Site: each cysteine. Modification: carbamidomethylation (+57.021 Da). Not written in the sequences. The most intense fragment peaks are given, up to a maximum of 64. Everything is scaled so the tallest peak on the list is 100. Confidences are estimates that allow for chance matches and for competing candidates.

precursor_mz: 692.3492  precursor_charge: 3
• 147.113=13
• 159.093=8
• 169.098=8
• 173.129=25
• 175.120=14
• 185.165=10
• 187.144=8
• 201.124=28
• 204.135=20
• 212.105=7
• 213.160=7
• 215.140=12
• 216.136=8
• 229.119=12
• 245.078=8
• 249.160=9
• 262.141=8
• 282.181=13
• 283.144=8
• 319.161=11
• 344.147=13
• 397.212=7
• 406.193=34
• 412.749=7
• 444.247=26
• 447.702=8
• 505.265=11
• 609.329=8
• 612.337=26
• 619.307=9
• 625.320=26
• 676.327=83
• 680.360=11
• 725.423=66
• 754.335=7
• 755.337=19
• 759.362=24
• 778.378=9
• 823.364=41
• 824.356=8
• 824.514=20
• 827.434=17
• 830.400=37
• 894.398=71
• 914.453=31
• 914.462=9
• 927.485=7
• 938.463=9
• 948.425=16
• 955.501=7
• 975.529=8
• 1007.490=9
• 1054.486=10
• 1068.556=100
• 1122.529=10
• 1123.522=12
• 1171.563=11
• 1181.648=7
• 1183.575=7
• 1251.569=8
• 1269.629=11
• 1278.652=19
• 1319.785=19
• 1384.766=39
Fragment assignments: 147.11 y1 +K; 204.14 y2 +G; 319.16 y3 +D; 406.19 y4 +S; 505.27 y5 +V; 619.31 y6 +N; 676.33 y7 +G; 823.36 y8 +M[Oxidation]; 894.40 y9 +A; 447.70 y9^2; 1007.49 y10 +I; 1122.53 y11 +D; 1251.57 y12 +E; 216.14 b2 +SK; 444.25 b4 +ID; 612.34 b6 +PA; 725.42 b7 +L; 412.75 b8^2 +V; 1068.56 b10 +ED; 1181.65 b11 +I; 830.40 y9-CH4SO; 759.36 y15-NH3^2; 169.10 int. PA; 185.17 int. LV-CO; 201.12 int. ID-CO; 213.16 int. LV; 229.12 int. ID; 245.08 int. ED; 282.18 int. PAL; 344.15 int. VED; 397.21 int. IDPA; 625.32 int. PALVED
Proposed peptide: SKIDPALVEDIAM[Oxidation]GNVSDGK
P(correct): 0.99
Modified residues: oxidation on M13
Theoretical neutral mass: 2074.0252 Da
Matched intensity: 65%
Bonds covered: 16 of 19
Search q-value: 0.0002
Protein: 3-ketoacyl-CoA thiolase (SMACR_07268, A0A8S8ZS70)
Protein's organism: Sordaria macrospora
Neutral mass: 2074.026 Da

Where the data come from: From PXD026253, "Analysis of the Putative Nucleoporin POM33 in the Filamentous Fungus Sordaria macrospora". The sample was taken from Sordaria macrospora. Sample details: material: mycelium; medium: biomalt maize medium (BMM), liquid; time: 3 days growth; extract: anti-TagRFP-T pulldown, in-gel tryptic digest. The peptides come from proteins digested with trypsin. The instrument used was Q Exactive HF. Processing: isotope clusters collapsed and converted to charge 1; other peaks left as measured.